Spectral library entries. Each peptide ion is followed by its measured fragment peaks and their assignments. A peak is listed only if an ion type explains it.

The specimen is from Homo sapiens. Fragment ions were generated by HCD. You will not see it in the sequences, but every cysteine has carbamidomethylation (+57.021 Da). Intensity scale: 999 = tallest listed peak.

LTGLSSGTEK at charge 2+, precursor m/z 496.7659
129.10 123 y1-H2O
130.09 92 y1-NH3
147.11 118 y1
187.14 661 a2
197.13 118 b2-H2O
215.14 363 b2
254.15 306 b3-H2O
258.14 98 y2-H2O
272.16 74 b3
276.16 77 y2
377.20 75 y3
416.21 62 y4-H2O
434.22 109 y4
503.25 61 y5-H2O
521.26 216 y5
590.28 92 y6-H2O
608.29 674 y6
721.37 128 y7
760.38 92 y8-H2O
778.39 999 y8
861.42 68 y9-H2O
879.44 308 y9
Probability correct: 99%